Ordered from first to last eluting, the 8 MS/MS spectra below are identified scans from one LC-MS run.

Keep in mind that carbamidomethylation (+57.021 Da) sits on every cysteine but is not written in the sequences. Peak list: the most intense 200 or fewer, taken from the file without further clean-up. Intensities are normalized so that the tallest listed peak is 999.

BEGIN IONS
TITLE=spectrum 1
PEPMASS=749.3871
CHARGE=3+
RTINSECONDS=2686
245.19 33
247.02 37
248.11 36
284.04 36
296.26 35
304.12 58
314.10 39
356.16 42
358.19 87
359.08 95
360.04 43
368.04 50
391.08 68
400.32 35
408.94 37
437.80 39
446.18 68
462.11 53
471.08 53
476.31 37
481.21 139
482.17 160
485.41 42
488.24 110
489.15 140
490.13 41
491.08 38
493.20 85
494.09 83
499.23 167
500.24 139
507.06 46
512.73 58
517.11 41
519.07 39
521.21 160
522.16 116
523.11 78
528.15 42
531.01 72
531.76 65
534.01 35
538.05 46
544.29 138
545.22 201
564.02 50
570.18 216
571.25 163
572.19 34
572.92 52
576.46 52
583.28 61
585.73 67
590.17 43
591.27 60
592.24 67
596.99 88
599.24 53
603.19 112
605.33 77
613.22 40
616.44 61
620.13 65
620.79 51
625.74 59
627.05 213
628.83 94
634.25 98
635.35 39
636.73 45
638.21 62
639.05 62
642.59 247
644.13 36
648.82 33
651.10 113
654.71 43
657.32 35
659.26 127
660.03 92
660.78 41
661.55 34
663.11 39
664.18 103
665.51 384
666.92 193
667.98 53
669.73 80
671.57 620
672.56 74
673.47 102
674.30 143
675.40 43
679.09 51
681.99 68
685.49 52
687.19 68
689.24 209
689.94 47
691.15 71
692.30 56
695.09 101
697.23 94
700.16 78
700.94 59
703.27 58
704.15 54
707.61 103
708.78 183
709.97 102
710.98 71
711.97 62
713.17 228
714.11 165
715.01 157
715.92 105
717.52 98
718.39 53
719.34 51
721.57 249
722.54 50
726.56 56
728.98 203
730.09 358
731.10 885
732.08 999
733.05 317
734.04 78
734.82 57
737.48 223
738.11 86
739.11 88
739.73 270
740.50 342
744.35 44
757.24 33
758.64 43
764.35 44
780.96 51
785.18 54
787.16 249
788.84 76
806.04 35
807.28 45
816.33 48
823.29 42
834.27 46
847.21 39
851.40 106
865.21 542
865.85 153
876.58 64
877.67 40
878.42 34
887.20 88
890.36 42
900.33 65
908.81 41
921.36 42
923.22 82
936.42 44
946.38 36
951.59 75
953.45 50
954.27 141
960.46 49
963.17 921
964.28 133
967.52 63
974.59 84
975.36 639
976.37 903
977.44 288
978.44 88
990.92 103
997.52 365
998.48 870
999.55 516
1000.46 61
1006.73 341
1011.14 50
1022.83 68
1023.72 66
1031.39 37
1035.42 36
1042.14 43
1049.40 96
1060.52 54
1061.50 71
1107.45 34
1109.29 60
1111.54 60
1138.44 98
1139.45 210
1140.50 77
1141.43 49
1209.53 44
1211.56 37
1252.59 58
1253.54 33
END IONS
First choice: YASPVPAHVDHTAILEAPETK, 95%
Calculated mass: 2245.1379 Da
Precursor error: +0.7 ppm
Explained intensity: 18%
Bond coverage: 8 of 20
Labelled peaks:
y5	545.22
y6	674.30
y14^3+	521.21
y16^2+	865.21
y18^2+	963.17
y18^3+	642.59
y19^2+	1006.73
y19^3+	671.57
b14^2+	730.09
b15^2+	787.16
b16^2+	851.40
b17^2+	887.20
b14-H2O^2+	721.57
y6 isotope	675.40

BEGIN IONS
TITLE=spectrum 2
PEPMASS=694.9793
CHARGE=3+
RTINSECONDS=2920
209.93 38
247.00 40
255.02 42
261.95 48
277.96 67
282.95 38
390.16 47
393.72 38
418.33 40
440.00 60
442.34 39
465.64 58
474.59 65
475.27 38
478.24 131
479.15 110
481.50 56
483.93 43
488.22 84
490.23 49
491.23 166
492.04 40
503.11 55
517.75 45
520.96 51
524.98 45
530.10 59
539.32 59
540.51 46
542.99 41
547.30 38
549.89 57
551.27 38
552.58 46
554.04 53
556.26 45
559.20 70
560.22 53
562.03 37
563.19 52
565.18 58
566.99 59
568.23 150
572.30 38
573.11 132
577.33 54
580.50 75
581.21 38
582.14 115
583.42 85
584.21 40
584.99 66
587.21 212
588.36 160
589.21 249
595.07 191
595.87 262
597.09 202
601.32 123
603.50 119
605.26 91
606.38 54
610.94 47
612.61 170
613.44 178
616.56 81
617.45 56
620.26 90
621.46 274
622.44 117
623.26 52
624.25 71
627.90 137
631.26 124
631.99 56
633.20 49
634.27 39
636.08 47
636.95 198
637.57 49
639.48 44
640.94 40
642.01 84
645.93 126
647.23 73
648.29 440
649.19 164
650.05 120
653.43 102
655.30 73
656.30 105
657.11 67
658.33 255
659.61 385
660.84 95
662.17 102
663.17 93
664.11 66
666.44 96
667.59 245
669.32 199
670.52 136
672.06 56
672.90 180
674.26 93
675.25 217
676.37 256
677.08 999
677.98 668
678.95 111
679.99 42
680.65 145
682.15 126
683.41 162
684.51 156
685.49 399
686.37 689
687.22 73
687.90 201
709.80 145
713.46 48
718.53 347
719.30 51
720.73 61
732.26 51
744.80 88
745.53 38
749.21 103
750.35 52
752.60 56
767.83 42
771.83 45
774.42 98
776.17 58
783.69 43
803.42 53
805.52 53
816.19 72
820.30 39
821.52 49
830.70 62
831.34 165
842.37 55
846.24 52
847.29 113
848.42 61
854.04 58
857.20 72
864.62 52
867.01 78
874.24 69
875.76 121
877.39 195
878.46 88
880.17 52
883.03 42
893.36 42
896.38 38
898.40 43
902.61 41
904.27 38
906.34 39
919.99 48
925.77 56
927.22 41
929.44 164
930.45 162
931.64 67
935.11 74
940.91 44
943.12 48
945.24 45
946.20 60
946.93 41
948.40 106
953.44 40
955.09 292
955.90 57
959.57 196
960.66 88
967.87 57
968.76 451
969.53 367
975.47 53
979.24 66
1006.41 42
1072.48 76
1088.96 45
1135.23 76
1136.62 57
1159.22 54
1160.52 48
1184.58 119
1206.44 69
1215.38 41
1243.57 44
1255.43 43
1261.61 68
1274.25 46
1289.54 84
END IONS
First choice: YNQLETQEEAQEETGWK, 99%
Calculated mass: 2081.9178 Da
Precursor error: -0.8 ppm
Explained intensity: 12%
Bond coverage: 7 of 16
Labelled peaks:
y3	390.16
y4	491.23
y5	620.26
y8	948.40
y12^2+	718.53
b5	648.29
b8	1006.41
b9^2+	568.23
b14^2+	847.29
b16^2+	968.76
b5-NH3	631.26
y6 or b6	749.21
y7 or b7	877.39
y4 isotope	492.04
b5 isotope	649.19

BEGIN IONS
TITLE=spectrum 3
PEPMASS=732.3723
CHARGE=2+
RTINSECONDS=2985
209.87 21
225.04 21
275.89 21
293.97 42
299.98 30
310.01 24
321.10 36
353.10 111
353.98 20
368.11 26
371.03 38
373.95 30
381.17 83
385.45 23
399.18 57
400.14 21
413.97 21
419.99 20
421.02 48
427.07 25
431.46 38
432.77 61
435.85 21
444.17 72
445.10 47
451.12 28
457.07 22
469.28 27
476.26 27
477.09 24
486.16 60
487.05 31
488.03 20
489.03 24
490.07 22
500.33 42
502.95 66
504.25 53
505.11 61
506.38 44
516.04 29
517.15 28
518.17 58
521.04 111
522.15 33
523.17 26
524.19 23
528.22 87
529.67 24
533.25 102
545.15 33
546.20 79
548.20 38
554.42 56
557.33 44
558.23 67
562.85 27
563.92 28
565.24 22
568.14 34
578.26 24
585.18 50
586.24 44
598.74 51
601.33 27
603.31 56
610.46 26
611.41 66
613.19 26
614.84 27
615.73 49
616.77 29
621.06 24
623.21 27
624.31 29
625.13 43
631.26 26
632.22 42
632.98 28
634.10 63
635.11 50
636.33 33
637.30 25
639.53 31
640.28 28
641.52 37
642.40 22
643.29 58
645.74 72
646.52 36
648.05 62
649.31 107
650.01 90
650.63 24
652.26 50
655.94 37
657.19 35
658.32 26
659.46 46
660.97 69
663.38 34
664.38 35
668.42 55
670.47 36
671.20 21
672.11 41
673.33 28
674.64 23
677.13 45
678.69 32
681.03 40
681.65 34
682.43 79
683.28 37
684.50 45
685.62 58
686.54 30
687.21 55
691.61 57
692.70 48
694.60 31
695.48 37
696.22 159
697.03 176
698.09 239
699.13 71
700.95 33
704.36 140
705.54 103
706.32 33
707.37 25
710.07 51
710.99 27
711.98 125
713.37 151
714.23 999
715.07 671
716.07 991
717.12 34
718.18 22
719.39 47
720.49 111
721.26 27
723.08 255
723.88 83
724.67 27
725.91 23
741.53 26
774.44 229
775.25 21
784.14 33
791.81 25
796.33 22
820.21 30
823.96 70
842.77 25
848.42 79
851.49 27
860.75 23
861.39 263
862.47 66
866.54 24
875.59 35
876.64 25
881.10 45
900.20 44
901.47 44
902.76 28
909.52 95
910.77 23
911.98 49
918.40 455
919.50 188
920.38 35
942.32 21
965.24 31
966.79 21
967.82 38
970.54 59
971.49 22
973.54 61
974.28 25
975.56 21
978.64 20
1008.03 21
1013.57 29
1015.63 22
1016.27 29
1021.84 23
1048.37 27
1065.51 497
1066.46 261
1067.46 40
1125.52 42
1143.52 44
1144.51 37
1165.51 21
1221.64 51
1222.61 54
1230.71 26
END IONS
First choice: EIGVFGPSENISSK, 99%
Calculated mass: 1462.7304 Da
Precursor error: -0.2 ppm
Explained intensity: 17%
Bond coverage: 5 of 13
Labelled peaks:
y3	321.10
y5	548.20
y8	861.39
y9	918.40
y10	1065.51
y10^2+	533.25
b4	399.18
b6	603.31
b11	1143.52
b4-H2O	381.17
b5-H2O	528.22
b4 isotope	400.14
y8 isotope	862.47
y9 isotope	919.50
y10 isotope	1066.46
b11 isotope	1144.51

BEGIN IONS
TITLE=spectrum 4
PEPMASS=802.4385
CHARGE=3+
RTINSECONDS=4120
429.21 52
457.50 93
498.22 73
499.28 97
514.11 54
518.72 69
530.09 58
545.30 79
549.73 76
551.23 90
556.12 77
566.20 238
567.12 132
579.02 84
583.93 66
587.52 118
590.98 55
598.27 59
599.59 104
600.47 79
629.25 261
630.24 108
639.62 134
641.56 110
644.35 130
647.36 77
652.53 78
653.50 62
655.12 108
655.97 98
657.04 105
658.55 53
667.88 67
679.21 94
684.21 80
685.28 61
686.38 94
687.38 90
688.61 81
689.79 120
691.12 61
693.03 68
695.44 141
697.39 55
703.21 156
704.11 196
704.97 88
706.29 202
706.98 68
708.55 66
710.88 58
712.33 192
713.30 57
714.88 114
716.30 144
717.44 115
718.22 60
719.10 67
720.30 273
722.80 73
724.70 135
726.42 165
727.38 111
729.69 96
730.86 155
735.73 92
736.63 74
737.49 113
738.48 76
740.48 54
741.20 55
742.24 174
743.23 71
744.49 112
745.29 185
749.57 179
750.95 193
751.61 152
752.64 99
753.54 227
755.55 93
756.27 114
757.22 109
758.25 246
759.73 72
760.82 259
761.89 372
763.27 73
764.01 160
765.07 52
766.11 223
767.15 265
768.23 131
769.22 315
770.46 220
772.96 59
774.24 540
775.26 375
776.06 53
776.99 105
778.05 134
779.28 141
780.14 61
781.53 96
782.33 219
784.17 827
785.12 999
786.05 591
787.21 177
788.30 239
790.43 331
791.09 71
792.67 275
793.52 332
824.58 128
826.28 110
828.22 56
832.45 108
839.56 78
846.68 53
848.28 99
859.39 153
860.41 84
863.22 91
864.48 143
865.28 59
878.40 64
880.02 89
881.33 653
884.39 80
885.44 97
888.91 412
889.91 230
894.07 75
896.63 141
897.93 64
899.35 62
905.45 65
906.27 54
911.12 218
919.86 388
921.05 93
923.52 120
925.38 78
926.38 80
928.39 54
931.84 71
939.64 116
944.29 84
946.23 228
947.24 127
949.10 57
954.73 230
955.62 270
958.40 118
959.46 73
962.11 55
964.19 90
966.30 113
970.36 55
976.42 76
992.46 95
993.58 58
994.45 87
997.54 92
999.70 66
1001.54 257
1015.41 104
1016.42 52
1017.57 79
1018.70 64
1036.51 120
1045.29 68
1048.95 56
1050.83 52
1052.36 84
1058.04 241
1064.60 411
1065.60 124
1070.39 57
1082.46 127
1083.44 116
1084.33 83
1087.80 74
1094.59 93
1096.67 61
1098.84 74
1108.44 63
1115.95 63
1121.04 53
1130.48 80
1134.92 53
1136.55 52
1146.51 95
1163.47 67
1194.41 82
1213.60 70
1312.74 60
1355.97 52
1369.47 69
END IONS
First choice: LRQEILAVLGPDAAVTEPDLER, 90%
Calculated mass: 2404.2962 Da
Precursor error: -1.0 ppm
Explained intensity: 11%
Bond coverage: 8 of 21
Labelled peaks:
y5	629.25
y6	758.25
y7	859.39
y8	958.40
y12	1312.74
y12^2+	657.04
b6	753.54
b8	923.52
b9	1036.51
b14^2+	724.70
b15^2+	774.24
b17^2+	888.91
b7 or b16^2+	824.58
y5 isotope	630.24
y7 isotope	860.41
y8 isotope	959.46

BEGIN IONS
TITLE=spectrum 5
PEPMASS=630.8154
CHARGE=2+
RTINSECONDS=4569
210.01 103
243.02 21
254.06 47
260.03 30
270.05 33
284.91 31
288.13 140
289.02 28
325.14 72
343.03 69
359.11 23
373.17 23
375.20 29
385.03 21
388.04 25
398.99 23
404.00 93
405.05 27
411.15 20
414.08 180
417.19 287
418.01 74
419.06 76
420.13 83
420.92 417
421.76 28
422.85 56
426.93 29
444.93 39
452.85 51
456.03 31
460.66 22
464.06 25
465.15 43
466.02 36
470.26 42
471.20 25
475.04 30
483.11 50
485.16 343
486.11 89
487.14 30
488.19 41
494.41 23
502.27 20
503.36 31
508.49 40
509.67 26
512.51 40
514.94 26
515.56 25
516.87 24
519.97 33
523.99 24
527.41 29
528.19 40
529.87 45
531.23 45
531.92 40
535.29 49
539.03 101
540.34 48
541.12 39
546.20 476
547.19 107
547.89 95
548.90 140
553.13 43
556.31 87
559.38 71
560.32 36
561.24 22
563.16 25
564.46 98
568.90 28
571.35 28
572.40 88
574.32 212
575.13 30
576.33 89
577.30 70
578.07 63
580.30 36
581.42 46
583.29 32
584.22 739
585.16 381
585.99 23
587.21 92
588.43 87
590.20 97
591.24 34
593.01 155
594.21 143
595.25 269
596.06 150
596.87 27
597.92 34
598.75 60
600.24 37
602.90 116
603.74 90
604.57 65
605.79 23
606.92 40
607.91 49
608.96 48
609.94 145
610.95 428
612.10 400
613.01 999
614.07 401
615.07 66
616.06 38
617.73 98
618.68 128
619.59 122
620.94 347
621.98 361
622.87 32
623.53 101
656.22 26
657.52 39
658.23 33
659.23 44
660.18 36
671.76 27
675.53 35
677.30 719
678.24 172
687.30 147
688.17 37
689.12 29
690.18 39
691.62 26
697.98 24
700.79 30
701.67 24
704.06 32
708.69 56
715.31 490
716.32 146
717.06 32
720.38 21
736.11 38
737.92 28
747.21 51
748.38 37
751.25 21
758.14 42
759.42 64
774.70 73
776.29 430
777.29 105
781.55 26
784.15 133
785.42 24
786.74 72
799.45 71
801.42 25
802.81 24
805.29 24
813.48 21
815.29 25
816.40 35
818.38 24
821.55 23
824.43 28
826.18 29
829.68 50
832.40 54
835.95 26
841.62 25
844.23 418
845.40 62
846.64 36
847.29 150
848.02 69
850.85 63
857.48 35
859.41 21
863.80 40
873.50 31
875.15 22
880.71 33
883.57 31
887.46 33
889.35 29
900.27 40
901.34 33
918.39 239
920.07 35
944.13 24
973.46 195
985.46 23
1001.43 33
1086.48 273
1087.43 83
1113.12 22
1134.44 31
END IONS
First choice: [Acetyl]-AASAAAVMEELR, 99%
Calculated mass: 1259.6180 Da
Precursor error: -1.4 ppm
Explained intensity: 39%
Bond coverage: 9 of 11
Labelled peaks:
y2	288.13
y3	417.19
y4	546.20
y5	677.30
y6	776.29
y7	847.29
y8	918.39
y11^2+	574.32
b5	414.08
b6	485.16
b7	584.22
b8	715.31
b9	844.23
b10	973.46
b11	1086.48
b3-H2O	254.06
a8	687.30
precursor-H2O^2+	621.98
y3 isotope	418.01
b6 isotope	486.11
y4 isotope	547.19
b7 isotope	585.16
y5 isotope	678.24
b8 isotope	716.32
y6 isotope	777.29
b9 isotope	845.40
b11 isotope	1087.43

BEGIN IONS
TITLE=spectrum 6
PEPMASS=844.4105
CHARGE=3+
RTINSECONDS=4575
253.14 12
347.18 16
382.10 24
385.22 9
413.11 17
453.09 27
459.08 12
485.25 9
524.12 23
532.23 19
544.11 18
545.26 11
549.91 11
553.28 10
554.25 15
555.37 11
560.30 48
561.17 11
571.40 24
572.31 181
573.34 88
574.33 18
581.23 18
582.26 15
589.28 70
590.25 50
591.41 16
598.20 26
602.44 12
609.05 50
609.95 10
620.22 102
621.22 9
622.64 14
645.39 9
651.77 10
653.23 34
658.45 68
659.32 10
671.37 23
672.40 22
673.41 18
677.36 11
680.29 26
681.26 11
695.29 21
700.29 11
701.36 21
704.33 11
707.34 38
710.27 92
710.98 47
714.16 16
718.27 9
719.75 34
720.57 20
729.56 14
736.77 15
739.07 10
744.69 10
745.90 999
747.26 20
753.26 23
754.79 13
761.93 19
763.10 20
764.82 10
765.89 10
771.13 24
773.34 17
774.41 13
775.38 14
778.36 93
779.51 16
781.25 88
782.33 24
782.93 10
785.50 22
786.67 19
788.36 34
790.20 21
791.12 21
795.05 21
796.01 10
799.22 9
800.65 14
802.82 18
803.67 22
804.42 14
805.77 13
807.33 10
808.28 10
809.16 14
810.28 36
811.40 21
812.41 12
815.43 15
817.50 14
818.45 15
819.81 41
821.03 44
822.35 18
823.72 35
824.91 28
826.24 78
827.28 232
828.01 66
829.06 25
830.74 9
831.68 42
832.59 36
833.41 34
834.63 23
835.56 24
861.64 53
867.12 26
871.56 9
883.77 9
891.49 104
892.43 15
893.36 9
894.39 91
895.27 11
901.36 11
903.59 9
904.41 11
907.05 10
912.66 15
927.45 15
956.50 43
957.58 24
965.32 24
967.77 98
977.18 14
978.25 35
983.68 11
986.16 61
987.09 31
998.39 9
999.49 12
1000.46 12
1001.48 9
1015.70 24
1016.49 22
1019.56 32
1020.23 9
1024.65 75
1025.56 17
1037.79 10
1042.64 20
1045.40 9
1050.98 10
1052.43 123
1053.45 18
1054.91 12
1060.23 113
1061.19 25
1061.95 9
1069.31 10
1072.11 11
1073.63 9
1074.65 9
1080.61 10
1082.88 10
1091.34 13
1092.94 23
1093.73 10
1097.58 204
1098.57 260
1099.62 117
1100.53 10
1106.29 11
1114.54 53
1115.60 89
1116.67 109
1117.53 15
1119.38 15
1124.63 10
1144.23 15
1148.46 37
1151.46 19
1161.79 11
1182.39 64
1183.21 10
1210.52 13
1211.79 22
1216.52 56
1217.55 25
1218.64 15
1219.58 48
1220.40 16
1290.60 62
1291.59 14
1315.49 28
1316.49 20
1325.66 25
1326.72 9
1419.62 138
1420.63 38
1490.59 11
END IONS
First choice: APMIANPDFKDDPYIYAFDSLK, 90%
Calculated mass: 2530.2090 Da
Precursor error: +0.3 ppm
Explained intensity: 11%
Bond coverage: 9 of 21
Labelled peaks:
y6	680.29
y8	956.50
y10	1216.52
y14^2+	861.64
y16^2+	967.77
y17^2+	1024.65
y18^2+	1060.23
y19^2+	1116.67
b6	598.20
b7	695.29
b8	810.28
b12	1315.49
y6 isotope	681.26
b8 isotope	811.40
y10 isotope	1217.55
b12 isotope	1316.49

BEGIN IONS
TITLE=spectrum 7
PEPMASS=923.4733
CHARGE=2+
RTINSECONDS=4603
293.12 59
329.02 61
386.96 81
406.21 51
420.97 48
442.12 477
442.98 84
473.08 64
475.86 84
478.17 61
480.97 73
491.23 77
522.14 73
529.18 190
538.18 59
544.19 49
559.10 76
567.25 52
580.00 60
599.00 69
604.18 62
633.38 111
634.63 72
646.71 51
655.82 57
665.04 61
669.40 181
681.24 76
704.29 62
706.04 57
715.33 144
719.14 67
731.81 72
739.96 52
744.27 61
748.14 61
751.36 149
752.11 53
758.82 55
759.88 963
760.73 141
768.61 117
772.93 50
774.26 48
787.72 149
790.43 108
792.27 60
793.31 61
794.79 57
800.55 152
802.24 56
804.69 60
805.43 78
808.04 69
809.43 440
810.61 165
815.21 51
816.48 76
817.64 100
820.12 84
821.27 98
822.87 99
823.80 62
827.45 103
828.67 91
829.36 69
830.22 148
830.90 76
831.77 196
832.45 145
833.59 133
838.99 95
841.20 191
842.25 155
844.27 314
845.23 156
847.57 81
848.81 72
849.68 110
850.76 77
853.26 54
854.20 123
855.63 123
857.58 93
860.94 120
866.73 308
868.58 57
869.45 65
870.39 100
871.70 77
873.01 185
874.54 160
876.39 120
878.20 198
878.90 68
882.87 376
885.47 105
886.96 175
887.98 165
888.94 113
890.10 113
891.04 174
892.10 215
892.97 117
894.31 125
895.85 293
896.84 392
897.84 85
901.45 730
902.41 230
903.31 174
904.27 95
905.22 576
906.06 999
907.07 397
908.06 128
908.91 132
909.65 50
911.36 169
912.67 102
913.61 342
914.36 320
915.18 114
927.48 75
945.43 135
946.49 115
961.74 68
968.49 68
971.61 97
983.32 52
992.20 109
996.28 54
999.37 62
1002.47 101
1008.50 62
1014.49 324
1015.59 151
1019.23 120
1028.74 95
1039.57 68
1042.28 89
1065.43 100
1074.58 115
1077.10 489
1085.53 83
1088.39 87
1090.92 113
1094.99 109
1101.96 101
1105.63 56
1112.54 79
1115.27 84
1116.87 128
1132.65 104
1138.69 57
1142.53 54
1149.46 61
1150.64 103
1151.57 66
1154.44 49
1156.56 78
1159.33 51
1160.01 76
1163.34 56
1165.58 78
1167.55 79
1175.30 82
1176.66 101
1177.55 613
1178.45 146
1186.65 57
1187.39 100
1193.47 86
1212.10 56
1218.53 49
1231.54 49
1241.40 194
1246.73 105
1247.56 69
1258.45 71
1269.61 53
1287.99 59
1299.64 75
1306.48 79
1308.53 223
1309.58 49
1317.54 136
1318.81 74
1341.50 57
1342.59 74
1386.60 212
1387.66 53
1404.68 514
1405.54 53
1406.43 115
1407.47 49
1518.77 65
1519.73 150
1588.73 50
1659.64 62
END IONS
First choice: IDVPLMYIGEDASPGLR, 99%
Calculated mass: 1844.9342 Da
Precursor error: -1.2 ppm
Explained intensity: 29%
Bond coverage: 11 of 16
Labelled peaks:
y4	442.12
y5	529.18
y7	715.33
y8	844.27
y9	901.45
y10	1014.49
y11	1177.55
y12	1308.53
y14	1518.77
y14^2+	759.88
y15^2+	809.43
y16^2+	866.73
b6	669.40
b7	832.45
b8	945.43
b9	1002.47
b12	1317.54
b13	1404.68
b8-H2O	927.48
b12-H2O	1299.64
b13-H2O	1386.60
precursor-H2O^2+	914.36
y4 isotope	442.98
y8 isotope	845.23
y9 isotope	902.41
y10 isotope	1015.59
y11 isotope	1178.45
y12 isotope	1309.58
b13-H2O isotope	1387.66
b13 isotope	1405.54

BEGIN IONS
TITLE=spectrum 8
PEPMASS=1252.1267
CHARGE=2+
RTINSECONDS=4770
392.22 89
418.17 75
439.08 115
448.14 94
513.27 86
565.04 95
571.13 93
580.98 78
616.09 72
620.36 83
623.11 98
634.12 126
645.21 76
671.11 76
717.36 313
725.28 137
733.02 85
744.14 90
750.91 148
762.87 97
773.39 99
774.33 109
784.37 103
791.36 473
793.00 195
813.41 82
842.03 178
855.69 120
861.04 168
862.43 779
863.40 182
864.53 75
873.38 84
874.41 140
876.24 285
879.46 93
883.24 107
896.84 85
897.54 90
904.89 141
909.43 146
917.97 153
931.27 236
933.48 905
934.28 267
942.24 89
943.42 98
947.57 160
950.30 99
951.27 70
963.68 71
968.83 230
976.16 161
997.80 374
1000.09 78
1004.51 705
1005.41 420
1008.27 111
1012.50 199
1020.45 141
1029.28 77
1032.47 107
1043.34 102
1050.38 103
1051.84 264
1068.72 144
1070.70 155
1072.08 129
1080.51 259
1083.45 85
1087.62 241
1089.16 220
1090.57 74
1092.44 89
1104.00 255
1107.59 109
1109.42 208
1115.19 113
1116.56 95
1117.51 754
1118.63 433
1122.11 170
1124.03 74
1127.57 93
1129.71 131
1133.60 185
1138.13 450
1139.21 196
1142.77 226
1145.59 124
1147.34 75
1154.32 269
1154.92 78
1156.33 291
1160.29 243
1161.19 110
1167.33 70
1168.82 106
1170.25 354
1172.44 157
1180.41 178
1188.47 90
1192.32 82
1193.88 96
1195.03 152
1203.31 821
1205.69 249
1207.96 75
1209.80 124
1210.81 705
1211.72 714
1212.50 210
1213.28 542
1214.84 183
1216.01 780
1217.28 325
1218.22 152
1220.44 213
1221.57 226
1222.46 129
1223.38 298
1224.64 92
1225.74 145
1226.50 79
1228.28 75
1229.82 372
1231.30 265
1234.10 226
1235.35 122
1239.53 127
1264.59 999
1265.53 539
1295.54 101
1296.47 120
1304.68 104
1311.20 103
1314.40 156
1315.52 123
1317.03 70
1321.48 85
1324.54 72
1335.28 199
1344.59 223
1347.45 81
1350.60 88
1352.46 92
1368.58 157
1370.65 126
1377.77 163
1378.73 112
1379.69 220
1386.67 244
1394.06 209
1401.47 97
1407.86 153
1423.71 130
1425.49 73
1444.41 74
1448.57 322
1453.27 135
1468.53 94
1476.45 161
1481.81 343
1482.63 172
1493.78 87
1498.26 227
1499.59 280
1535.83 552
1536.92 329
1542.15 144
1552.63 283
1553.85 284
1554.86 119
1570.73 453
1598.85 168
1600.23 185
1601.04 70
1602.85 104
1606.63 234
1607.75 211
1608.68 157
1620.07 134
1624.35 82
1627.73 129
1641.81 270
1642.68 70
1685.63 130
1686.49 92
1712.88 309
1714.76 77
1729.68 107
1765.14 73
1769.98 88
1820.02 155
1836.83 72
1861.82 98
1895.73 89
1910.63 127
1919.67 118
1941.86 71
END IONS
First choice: ALYGGTGNYASALFLAAANSNSLEK, 90%
Calculated mass: 2502.2391 Da
Precursor error: -0.1 ppm
Explained intensity: 30%
Bond coverage: 11 of 24
Labelled peaks:
y7	791.36
y8	862.43
y9	933.48
y10	1004.51
y11	1117.51
y12	1264.59
y13	1377.77
y14	1448.57
y15	1535.83
y17	1769.98
b7	620.36
b13	1239.53
b14	1386.67
b16	1570.73
b17	1641.81
b18	1712.88
y7-H2O	773.39
y7-NH3	774.33
b8-NH3	717.36
b9-H2O	879.46
b12-NH3	1109.42
b13-H2O	1221.57
b15-H2O	1481.81
y8 isotope	863.40
y9 isotope	934.28
y10 isotope	1005.41
y11 isotope	1118.63
b13-H2O isotope	1222.46
y12 isotope	1265.53
y13 isotope	1378.73
b15-H2O isotope	1482.63
y15 isotope	1536.92
b17 isotope	1642.68

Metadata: Protease used: trypsin. Tandem mass spectra were obtained by CID. Fragment m/z values are accurate only to about 0.5.